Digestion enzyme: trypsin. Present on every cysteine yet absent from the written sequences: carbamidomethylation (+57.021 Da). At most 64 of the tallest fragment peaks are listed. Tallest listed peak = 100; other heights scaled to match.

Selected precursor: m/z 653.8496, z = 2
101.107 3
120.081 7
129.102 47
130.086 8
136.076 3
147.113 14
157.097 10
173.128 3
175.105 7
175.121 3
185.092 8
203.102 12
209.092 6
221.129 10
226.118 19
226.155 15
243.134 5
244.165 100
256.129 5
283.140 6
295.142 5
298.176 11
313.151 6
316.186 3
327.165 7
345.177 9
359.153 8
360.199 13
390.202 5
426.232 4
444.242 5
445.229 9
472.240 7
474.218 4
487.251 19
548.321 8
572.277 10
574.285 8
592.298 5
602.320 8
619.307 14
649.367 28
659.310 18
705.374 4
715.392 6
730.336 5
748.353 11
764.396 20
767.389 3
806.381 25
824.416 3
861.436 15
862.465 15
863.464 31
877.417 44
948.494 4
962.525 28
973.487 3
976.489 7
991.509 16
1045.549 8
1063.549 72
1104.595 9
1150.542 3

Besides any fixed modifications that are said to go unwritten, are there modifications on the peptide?
No modifications to list.

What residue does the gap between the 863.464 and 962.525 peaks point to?
The residue matching the gap of 99.061 is valine (V), residue mass 99.068.

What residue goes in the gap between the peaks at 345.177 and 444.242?
Spacing 99.065 -> valine (V), residue mass 99.068.

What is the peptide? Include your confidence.
DKTVVDTPLYR, fairly high

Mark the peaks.
y1	175.12
y4	548.32
y5	649.37
y6	764.40
y7	863.46
y8	962.53
b3	345.18
b4	444.24
y5-H2O^2+	316.19
b2-H2O	226.12
b3-H2O	327.17
b4-H2O	426.23
imm K	101.11
imm Y	136.08

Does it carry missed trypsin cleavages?
Cleavage did not occur after K2; the total is 1.

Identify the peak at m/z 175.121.
Ion y1 is the peak at m/z 175.121: the last residue (R), charge 1+.

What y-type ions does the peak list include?
y1, y4, y5, y6, y7 and y8.